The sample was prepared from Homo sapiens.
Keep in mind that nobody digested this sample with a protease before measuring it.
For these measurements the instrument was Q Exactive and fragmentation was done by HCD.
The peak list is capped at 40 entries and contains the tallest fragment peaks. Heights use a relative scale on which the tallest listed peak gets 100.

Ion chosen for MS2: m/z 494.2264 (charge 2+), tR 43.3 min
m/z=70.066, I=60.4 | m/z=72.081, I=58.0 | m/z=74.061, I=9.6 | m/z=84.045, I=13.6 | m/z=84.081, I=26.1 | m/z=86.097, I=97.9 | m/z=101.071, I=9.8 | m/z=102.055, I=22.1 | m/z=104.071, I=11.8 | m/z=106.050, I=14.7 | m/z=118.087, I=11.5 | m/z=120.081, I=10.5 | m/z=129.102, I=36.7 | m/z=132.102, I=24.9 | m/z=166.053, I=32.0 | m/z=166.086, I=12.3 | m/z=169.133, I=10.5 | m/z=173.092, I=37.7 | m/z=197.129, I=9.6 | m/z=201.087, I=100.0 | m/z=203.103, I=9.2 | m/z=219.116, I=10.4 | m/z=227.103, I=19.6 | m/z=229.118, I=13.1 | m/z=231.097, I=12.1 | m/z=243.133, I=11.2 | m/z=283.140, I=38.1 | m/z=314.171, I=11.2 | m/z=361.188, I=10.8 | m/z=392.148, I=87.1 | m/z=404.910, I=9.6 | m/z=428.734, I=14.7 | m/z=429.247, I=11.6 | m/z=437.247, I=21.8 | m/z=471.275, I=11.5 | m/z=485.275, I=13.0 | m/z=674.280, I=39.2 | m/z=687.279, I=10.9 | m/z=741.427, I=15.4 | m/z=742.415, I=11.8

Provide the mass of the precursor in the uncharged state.
Mass (neutral) 986.438 Da, computed as (m/z − 1.00728) × 2.

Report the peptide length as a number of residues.
It contains 9 residues.

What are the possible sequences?
AELPGQPEM[+15.9949], 0.98

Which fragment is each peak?
166.053 = y1 | 392.148 = y3 | 674.280 = y6 | 201.087 = b2 | 314.171 = b3 | 231.097 = y2-CH4SO | 173.092 = a2 | 227.103 = internal-PE | 243.133 = internal-EL | 283.140 = internal-PGQ | 70.066 = imm(P) | 84.045 = imm(E-H2O) | 86.097 = imm(L/I) | 101.071 = imm(Q) | 102.055 = imm(E)

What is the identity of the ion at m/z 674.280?
m/z: 674.280 | Ion: y6 | Description: the last 6 residues (PGQPEM), charge 1+

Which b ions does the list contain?
b2 and b3.